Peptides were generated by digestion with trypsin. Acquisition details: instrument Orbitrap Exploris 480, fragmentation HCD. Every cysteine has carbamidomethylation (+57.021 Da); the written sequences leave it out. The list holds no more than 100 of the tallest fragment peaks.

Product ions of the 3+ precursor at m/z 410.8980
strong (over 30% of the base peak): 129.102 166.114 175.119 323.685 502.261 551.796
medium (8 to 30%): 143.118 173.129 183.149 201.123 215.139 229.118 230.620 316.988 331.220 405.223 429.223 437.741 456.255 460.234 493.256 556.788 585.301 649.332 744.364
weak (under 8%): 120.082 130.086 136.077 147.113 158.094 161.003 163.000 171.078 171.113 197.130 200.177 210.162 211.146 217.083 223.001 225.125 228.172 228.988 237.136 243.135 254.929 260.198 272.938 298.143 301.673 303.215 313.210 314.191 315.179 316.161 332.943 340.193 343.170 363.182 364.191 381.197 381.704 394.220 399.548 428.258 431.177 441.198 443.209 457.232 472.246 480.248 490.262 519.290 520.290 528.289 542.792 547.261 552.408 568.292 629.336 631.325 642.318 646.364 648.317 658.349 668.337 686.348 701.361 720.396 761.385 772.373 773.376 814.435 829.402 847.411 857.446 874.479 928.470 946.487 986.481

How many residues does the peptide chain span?
Peptide length = 10 residues.

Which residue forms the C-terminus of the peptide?
Arginine, R.

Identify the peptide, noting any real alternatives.
KVELDTVDRR (0.99)

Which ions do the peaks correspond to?
y1-17 (158.09) | y2^2 (166.11) | internal TV-28 (173.13) | y1 (175.12) | a2 (200.18) | internal TV (201.12) | b2-18 (210.16) | b2-17 (211.15) | internal EL-28 (215.14) | internal DT (217.08) | internal EL-18 (225.13) | b2 (228.17) | internal VE (229.12) | internal EL (243.14) | y2-18 (313.21) | y2-17 (314.19) | y5^2 (323.69) | y2 (331.22) | y6^2 (381.20) | prec-17^3 (405.22) | y3-17 (429.22) | internal DTVD (431.18) | y7^2 (437.74) | internal VELD (457.23) | y8-18^2 (493.26) | y8^2 (502.26) | y4-17 (528.29) | y9-18^2 (542.79) | y9^2 (551.80) | b5-17 (568.29) | y5-17 (629.34) | y5 (646.36) | y6-17 (744.36) | y6 (761.39) | y7-17 (857.45) | y7 (874.48) | y8-17 (986.48)